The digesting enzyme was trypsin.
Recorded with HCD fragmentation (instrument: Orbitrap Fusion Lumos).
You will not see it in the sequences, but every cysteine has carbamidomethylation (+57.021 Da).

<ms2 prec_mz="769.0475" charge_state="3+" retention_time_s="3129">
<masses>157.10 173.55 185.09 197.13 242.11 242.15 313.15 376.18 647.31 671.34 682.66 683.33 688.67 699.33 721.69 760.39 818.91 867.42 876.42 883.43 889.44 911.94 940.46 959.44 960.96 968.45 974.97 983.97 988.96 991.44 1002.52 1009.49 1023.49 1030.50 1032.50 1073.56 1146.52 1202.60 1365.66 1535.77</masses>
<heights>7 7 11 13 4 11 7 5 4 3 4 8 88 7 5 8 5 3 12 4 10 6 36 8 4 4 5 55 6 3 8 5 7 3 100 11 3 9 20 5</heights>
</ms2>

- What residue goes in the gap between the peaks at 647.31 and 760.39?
  The spacing comes out at 113.08. That corresponds to leucine or isoleucine (L/I), residue mass 113.08.

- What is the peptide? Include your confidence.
  #1 AAVPSGAS[+27.9949]TGIYEALELRDNDK: strong

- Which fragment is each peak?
  * 376.18 = y3
* 647.31 = y5
* 760.39 = y6
* 889.44 = y7
* 1002.52 = y8
* 1073.56 = y9
* 1202.60 = y10
* 1365.66 = y11
* 683.33 = y11++
* 1535.77 = y13
* 818.91 = y14++
* 876.42 = y15++
* 911.94 = y16++
* 983.97 = y18++
* 1032.50 = y19++
* 688.67 = y19+++
* 721.69 = y20+++
* 242.15 = b3
* 867.42 = y15-H2O++
* 974.97 = y18-H2O++
* 1023.49 = y19-H2O++
* 157.10 = PS-CO internal
* 185.09 = PS internal
* 197.13 = VP internal
* 242.11 = PSG internal
* 313.15 = PSGA internal